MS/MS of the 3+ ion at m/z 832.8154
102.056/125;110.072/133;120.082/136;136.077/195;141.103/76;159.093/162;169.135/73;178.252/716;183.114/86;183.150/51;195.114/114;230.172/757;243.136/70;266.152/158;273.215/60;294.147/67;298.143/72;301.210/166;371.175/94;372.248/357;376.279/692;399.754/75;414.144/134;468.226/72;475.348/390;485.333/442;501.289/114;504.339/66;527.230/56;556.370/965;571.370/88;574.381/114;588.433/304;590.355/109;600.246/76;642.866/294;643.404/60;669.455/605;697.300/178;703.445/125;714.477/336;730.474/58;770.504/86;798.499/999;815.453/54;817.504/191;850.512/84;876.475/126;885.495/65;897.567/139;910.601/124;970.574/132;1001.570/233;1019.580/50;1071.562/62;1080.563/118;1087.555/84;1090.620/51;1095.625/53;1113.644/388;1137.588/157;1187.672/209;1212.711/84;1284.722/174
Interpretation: [TMT6plex]-AAIALEVTDVPPAW[Oxidation]NDIVK[TMT6plex]
Est. probability: 0.90
Modified residues: a TMT 6/10/11-plex tag on the N-terminus, oxidation on W14 and a TMT 6/10/11-plex tag on K19
Molecular formula: C109[13C]8H188N24[15N]2O33
Share of listed intensity explained: 70%
Bonds covered: 16 of 18
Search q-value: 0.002
Species: Desulfitobacterium hafniense
Measured neutral mass: 2495.424 Da
Stretches of unproven order: T8-D9, N15-D16
Labelled peaks: 798.50 b6, 556.37 b4, 230.17 tag ion, 376.28 y1, 669.46 b5, 485.33 b3, 475.35 y2, 1113.64 b9, 372.25 b2, 588.43 y3, 642.87 y9 2+, 1001.57 y6-H2O, 1187.67 y8, 817.50 y5, 697.30 internal-PPAW[Oxidation]ND, 1284.72 y9, 301.21 b1, 159.09 immonium W, 266.15 internal-PPA, 897.57 b7, 102.06 immonium E, 195.11 internal-PP, 501.29 y6-H2O 2+, 371.18 internal-PAW[Oxidation], 770.50 a6, 1212.71 b10, 600.25 internal-PAW[Oxidation]ND, 468.23 internal-PPAW[Oxidation], 243.14 internal-LE, 273.22 a1, 1095.63 b9-H2O, 1090.62 y7, 1019.58 y6

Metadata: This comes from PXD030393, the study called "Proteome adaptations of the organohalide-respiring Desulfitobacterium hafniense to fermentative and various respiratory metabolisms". The sample was obtained from Desulfitobacterium hafniense DCB-2. Sample details: strain: DCB-2; material: cells; extract: OFF-Gel peptide fraction; fraction: 01. enzyme=trypsin. The spectra come from Orbitrap Fusion Lumos, and fragmentation was by HCD.